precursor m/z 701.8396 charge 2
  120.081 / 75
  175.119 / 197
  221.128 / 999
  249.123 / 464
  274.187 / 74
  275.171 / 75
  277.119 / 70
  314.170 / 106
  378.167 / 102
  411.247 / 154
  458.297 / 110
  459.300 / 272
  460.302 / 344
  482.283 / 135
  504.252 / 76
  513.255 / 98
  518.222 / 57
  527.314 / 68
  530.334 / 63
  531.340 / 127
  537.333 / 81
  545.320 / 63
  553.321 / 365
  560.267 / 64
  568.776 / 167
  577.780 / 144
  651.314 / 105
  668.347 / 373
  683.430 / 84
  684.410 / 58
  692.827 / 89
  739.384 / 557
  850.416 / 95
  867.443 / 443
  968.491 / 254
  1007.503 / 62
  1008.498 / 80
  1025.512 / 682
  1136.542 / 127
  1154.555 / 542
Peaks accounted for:
- immonium F, 120.081
- y1, 175.119
- a2, 221.128
- b2, 249.123
- y2, 274.187
- internal-FE, 277.119
- b3, 378.167
- y3, 411.247
- y4, 482.283
- y10-H2O²⁺, 504.252
- y10²⁺, 513.255
- b5-H2O, 518.222
- y5, 553.321
- y11-H2O²⁺, 568.776
- y11²⁺, 577.780
- y12²⁺, 651.314
- y6, 668.347
- precursor-H2O²⁺, 692.827
- y7, 739.384
- y8-NH3, 850.416
- y8, 867.443
- y9, 968.491
- y10-H2O, 1007.503
- y10, 1025.512
- y11-H2O, 1136.542
- y11, 1154.555
Top hit: TFEGTQADAAHVR, confident, 99%
Monoisotopic mass: 1401.6637 Da | Bonds covered: 12 of 12 | Protein match: DUF7088 domain-containing protein (Amuc_0005, B2UL63) | Protein positions: 158-170 | Protein's organism: Akkermansia muciniphila | Precursor neutral mass: 1401.665 Da | Residues whose order the peaks leave open: none

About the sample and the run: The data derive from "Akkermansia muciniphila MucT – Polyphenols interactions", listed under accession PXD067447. Sample: Akkermansia muciniphila ATCC BAA-835. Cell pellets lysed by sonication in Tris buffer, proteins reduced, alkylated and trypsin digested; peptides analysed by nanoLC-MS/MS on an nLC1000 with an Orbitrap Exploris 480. The sample: strain: MucT (ATCC BAA-835); material: cells; medium: basal medium; treatment: vehicle control; time: 21 h. The proteins underwent trypsin digestion. Setup: Orbitrap Exploris 480, HCD.